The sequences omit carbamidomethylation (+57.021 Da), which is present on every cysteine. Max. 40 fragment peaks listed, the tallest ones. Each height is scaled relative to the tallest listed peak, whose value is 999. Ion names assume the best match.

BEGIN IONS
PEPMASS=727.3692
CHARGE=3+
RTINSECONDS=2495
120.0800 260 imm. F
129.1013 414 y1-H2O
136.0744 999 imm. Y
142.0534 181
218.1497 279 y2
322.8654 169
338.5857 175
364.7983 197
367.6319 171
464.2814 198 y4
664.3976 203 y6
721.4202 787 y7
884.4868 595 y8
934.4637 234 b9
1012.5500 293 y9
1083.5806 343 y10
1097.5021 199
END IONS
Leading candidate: LKNEFGGSTYAQYGSLFVAK
Reliability: probable
Mods: none
Elemental formula: C101H150N24O30
Precursor error: -4.2 ppm
Explained intensity: 81%
Backbone bonds with an ion: 8 of 19
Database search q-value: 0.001

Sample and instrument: The proteins were cleaved with trypsin. Fragmentation by HCD; spectra measured on Orbitrap Exploris 480.